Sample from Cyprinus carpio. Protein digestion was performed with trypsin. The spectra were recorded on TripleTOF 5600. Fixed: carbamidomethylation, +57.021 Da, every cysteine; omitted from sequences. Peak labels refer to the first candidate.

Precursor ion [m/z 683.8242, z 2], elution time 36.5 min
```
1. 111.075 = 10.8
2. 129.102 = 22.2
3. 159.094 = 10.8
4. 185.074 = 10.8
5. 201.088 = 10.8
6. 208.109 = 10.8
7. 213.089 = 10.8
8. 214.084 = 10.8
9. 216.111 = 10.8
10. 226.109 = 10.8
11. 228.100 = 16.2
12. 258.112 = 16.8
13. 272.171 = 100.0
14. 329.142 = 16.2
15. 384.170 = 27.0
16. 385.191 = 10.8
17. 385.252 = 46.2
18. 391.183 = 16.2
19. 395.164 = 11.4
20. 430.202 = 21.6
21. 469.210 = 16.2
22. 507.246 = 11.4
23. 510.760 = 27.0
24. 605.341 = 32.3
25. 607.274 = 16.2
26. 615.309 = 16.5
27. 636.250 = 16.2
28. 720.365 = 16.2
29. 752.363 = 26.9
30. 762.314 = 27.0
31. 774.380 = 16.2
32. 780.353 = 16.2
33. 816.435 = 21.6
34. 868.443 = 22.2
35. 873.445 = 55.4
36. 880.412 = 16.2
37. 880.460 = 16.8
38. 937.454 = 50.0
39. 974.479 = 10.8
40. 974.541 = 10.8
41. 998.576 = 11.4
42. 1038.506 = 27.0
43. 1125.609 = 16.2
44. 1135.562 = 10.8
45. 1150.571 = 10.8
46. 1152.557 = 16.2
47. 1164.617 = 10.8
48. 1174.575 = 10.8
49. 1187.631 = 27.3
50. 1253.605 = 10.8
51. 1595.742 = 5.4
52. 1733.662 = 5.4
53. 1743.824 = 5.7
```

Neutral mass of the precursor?
1365.634 Da = 2 × (m/z − 1.00728).

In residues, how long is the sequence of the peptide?
Its length is 12 residues.

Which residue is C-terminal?
Arginine (R)

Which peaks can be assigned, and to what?
272.17 [y2], 329.14 [b3], 385.25 [y3], 469.21 [b5-H2O], 510.76 [y9-H2O²⁺], 605.34 [y5], 752.36 [y6], 762.31 [b7], 816.44 [y7-CH4SO], 937.45 [y8], 1038.51 [y9], 1152.56 [y10], 1253.61 [y11]

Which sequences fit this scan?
{"(+42.01)-ATNTGQM(+15.99)GYLPR": "99%"}

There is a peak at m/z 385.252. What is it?
m/z: 385.252 | Ion: y3 | Description: the last 3 residues (LPR), charge 1+

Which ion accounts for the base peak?
The ion y2 gives the peak at m/z 272.171; it corresponds to the last 2 residues (PR), charge 1+.